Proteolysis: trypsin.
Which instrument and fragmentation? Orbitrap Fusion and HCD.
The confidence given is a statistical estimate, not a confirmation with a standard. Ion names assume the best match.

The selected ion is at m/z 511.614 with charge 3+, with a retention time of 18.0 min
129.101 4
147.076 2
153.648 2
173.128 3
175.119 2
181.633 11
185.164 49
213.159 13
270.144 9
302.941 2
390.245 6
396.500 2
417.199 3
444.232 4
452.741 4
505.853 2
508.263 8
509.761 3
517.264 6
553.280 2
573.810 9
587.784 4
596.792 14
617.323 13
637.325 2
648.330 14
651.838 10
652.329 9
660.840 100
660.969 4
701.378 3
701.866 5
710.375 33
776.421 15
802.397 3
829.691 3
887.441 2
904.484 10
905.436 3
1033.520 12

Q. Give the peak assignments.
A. 390.245 y3 +SRK, 648.330 y5 +EE, 776.421 y6 +K, 904.484 y7 +Q, 452.741 y7 2+, 1033.520 y8 +E, 517.264 y8 2+, 573.810 y9 2+ +I, 617.323 y10 2+ +S, 660.840 y11 2+ +S, 710.375 y12 2+ +V, 213.159 b2 +IV, 129.101 y1-H2O, 444.232 y7-NH3 2+, 508.263 y8-H2O 2+, 651.838 y11-H2O 2+, 652.329 y11-NH3 2+, 701.866 y12-NH3 2+, 185.164 a2, 417.199 internal SSIE

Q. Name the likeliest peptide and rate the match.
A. IVSSIEQKEESRK
Certainty: confident, 99%

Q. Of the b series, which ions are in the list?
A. b2.

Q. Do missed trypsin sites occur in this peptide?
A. The chain stayed uncut after K8 and R12, which makes 2.

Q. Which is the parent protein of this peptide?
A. 14-3-3-like protein G-BOX factor 14 lambda (GRF6, P48349), residues 68 to 80; number of other genes with the same peptide: 2.

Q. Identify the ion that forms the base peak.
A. That peak, m/z 660.840, is y11 2+: the last 11 residues (SSIEQKEESRK), charge 2+.